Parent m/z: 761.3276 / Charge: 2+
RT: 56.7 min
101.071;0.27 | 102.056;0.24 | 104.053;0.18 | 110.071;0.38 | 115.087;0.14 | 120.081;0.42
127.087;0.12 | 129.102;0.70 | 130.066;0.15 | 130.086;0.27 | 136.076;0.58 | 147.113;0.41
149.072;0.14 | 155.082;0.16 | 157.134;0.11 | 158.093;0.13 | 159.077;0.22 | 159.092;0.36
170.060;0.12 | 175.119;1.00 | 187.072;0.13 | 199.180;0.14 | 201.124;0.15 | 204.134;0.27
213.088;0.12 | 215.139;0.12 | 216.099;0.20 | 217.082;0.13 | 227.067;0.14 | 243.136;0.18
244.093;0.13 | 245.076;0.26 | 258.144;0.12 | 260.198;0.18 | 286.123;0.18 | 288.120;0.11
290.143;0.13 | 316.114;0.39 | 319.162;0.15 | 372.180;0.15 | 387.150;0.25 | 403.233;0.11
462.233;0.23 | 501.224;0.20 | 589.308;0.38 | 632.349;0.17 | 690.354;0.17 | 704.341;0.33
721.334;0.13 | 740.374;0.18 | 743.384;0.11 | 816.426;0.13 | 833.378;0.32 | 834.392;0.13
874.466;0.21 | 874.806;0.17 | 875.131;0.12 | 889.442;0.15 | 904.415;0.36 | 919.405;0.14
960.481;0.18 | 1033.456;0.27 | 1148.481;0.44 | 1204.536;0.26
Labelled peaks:
ion	m/z
y1 +R	175.12
y2 +D	290.14
y3 +L	403.23
y4 +W	589.31
y5 +D	704.34
y6 +E	833.38
y7 +A	904.42
y8 +E	1033.46
y9 +D	1148.48
b2 +AS	159.08
y1-NH3	158.09
int. DEA	316.11
immonium Q	101.07
immonium E	102.06
immonium W	159.09
Top candidate: ASSQDEAEDWLDR (prob. 99%)
Modifications: none
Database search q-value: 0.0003
Taxon: Homo sapiens
Measured neutral mass: 1520.641 Da
Stretches of unproven order: A1-S2, S3-Q4

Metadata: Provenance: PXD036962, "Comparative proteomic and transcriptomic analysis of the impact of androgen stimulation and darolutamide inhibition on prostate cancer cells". The sample is from Homo sapiens. Sample details: strain: VCaP; material: prostate cancer cell line. Digested with trypsin. Note that the data were acquired on Q Exactive Plus with HCD fragmentation.